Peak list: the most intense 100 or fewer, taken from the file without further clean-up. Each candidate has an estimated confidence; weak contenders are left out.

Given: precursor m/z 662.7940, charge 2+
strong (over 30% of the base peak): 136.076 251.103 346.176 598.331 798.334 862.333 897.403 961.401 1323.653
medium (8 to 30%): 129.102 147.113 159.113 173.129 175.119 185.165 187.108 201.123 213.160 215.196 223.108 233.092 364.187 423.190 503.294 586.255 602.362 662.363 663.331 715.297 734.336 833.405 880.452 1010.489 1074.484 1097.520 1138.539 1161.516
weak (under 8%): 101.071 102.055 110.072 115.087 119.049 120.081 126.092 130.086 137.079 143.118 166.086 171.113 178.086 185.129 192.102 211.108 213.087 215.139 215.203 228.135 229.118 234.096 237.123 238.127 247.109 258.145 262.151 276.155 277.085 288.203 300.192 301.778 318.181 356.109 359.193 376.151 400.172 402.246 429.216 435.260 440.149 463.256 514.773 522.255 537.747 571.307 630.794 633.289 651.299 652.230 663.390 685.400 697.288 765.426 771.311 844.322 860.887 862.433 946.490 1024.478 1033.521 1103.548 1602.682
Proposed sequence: YSLVM(ox)EYM(ox)EK
Conf.: 99%
Modifications: oxidation on M5 and oxidation on M8
Chemical formula: C58H89N11O20S2
Share of listed intensity explained: 59%
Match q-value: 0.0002
From protein: Receptor-interacting serine/threonine-protein kinase 1 (RIPK1, Q13546)
Protein positions: 88-97
Species: Homo sapiens
Observed mass: 1323.573 Da
Order not shown by the fragments: none
Peak annotations: 102.055 imm(E), 129.102 y1-H2O, 130.086 y1-NH3, 136.076 imm(Y), 137.079 imm(Y) M+1, 147.113 y1, 173.129 internal SL-CO, 185.165 internal LV-CO, 201.123 internal SL, 213.160 internal LV, 223.108 a2, 233.092 b2-H2O, 234.096 b2-H2O M+1, 247.109 internal VM(ox), 251.103 b2, 258.145 y2-H2O, 276.155 y2, 277.085 internal M(ox)E, 300.192 internal SLV, 346.176 b3-H2O, 359.193 y3-CH4SO, 364.187 b3, 376.151 internal VM(ox)E, 423.190 y3, 435.260 a4, 440.149 internal M(ox)EY, 463.256 b4, 522.255 y4-CH4SO, 537.747 y8^2, 586.255 y4, 630.794 parent-CH4SO^2, 651.299 y5-CH4SO, 697.288 y5-H2O, 715.297 y5, 798.334 y6-CH4SO, 844.322 y6-H2O, 862.333 y6, 897.403 y7-CH4SO, 961.401 y7, 1010.489 y8-CH4SO, 1074.484 y8, 1097.520 y9-CH4SO, 1161.516 y9

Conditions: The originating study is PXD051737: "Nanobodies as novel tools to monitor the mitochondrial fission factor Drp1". Biological source: Homo sapiens. The sample: strain: HEK293; material: cell lysate pull-down (bound fraction); extract: nanotrap immunoprecipitation. Proteins were proteolysed with trypsin. Instrument for these spectra: Q Exactive HF. Peaks come from MaxQuant's processed lists, in which most multiply charged fragments are given as 1+.